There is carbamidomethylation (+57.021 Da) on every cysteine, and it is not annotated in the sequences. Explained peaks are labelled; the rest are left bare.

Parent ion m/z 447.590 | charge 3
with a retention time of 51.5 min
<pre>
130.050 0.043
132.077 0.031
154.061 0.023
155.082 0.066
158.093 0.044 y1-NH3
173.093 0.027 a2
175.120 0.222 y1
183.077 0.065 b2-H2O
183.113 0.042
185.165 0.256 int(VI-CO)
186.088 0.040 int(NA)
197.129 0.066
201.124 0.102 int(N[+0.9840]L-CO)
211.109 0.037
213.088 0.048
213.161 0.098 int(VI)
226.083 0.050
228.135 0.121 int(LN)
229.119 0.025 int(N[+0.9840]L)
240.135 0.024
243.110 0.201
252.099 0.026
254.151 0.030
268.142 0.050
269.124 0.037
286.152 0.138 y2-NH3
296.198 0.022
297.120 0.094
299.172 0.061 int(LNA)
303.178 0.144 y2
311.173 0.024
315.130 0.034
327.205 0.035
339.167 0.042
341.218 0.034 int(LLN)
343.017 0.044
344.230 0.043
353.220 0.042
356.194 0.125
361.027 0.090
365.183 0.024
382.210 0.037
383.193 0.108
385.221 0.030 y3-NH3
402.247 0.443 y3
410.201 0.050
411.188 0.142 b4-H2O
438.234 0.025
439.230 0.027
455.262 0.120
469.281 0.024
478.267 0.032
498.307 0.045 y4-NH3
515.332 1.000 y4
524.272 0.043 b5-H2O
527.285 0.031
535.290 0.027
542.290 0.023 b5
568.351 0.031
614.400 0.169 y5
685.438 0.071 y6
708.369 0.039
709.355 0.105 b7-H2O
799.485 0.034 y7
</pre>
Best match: EAN[+0.9840]LLNAVIVQR
Posterior probability: 0.55
Other possibilities: EANLLN[+0.9840]AVIVQR (0.40)
Organism: Homo sapiens; Precursor neutral mass: 1339.748 Da

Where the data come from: In terms of species, the sample is from Homo sapiens. Cleavage enzyme: trypsin. These are HCD spectra.